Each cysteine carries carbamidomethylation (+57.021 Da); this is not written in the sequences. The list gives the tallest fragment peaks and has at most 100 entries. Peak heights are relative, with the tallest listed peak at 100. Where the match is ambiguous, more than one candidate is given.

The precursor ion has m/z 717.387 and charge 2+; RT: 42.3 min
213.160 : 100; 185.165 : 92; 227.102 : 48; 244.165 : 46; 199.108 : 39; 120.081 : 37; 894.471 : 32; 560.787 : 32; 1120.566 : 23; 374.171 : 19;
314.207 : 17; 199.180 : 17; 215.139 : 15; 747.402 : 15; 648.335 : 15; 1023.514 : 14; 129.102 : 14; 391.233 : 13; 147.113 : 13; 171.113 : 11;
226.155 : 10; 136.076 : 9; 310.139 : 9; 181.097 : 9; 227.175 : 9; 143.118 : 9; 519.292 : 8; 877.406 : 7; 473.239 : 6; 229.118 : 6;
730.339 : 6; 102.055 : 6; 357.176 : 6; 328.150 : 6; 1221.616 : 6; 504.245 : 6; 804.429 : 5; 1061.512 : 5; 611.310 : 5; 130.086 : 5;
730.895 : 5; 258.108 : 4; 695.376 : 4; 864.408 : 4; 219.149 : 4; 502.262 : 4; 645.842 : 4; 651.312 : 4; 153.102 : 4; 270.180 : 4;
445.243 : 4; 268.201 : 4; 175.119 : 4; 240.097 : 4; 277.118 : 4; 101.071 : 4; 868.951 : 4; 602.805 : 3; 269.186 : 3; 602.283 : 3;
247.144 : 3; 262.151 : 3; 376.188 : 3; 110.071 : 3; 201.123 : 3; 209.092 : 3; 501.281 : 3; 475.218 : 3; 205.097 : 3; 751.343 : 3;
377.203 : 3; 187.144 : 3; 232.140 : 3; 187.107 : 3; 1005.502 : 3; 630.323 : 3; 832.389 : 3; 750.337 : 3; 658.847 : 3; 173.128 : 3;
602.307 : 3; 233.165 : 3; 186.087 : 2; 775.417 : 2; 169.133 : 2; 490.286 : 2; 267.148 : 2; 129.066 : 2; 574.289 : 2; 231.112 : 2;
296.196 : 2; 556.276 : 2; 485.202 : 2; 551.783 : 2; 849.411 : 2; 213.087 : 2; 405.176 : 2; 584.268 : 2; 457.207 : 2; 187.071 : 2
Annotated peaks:
| m/z | ion |
|---|---|
| 147.113 | y1 +K |
| 244.165 | y2 +P |
| 391.233 | y3 +F |
| 519.292 | y4 +Q |
| 648.335 | y5 +E |
| 747.402 | y6 +V |
| 894.471 | y7 +F |
| 1023.514 | y8 +E |
| 1120.566 | y9 +P |
| 560.787 | y9++ |
| 1221.616 | y10 +T |
| 611.310 | y10++ |
| 213.160 | b2 +VL |
| 314.207 | b3 +T |
| 129.102 | y1-H2O |
| 130.086 | y1-NH3 |
| 226.155 | y2-H2O |
| 501.281 | y4-H2O |
| 502.262 | y4-NH3 |
| 630.323 | y5-H2O |
| 1005.502 | y8-H2O |
| 551.783 | y9-H2O++ |
| 602.307 | y10-H2O++ |
| 658.847 | y11-H2O++ |
| 296.196 | b3-H2O |
| 185.165 | a2 |
| 171.113 | internal TP-CO |
| 181.097 | internal TP-H2O |
| 187.144 | internal LT-CO |
| 199.108 | internal TP |
| 201.123 | internal VE-CO |
| 209.092 | internal PE-H2O |
| 215.139 | internal LT |
| 219.149 | internal FV-CO |
| 227.102 | internal PE |
| 229.118 | internal VE |
| 240.097 | internal EQ-H2O |
| 247.144 | internal FV |
| 258.108 | internal EQ |
| 277.118 | internal EF |
| 310.139 | internal TPE-H2O |
| 328.150 | internal TPE |
| 357.176 | internal VEQ |
| 374.171 | internal PEF |
| 376.188 | internal EFV |
| 405.176 | internal EQF |
| 473.239 | internal PEFV |
| 475.218 | internal TPEF |
| 504.245 | internal FVEQ |
| 602.283 | internal PEFVE |
| 730.339 | internal PEFVEQ |
| 101.071 | imm. Q |
| 102.055 | imm. E |
| 120.081 | imm. F |
| 602.805 | y10-H2O++ iso1 |
ID: VLTPEFVEQFPK
Reliability: 99%
Modified residues: none | Chemical formula: C69H104N14O19 | Calculated monoisotopic mass: 1432.7602 Da | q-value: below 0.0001 | Source protein: Formyltetrahydrofolate deformylase (purU, B6EI15) | Location: 169-180 | Neutral mass: 1432.759 Da | Order not shown by the fragments: V1-L2

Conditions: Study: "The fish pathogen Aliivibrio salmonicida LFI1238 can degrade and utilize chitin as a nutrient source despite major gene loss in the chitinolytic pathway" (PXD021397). The sample was taken from Aliivibrio salmonicida LFI1238. Recorded for this sample: strain: LFI1238; medium: minimal medium with 1% beta-chitin as sole carbon source; time: mid-exponential phase. The peptides result from digestion with trypsin. The peptide ions were fragmented by HCD; the mass spectrometer was Q Exactive.